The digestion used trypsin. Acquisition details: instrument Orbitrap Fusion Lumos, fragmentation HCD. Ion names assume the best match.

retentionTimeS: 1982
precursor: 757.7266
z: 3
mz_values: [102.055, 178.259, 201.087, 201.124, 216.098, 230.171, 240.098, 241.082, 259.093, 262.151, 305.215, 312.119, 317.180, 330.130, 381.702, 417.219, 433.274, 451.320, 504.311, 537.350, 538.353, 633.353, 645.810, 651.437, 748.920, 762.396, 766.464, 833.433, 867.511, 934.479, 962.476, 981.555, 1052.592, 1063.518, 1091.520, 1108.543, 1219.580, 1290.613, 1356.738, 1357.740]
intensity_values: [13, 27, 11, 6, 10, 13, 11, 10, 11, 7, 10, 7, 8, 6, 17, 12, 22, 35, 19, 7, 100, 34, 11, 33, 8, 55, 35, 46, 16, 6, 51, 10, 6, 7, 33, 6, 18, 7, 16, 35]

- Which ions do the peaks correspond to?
  451.320: y1, 538.353: y2, 651.437: y3, 766.464: y4, 867.511: y5, 981.555: y6, 1052.592: y7, 433.274: b1, 504.311: b2, 633.353: b3, 762.396: b4, 833.433: b5, 962.476: b6, 1091.520: b7, 1219.580: b8, 1290.613: b9, 934.479: a6, 1063.518: a7, 201.087: int AE, 201.124: int LS, 216.098: int NT, 241.082: int EE-H2O, 259.093: int EE, 312.119: int AEE-H2O, 330.130: int AEE, 102.055: immonium E, 305.215: intact tag

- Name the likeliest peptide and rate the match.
  [TMTpro]-QAEEAEEQANTN[Deamidated]LSK[TMTpro] 99%

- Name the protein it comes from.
  Myosin-6 (Myh6, Q02566), residues 1883 to 1897 (shared; other genes: 1).

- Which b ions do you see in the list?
  b1, b2, b3, b4, b5, b6, b7, b8 and b9.

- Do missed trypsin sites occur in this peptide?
  None.

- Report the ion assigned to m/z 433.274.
  The identity of the m/z 433.274 peak is b1: the first residue (Q), charge 1+.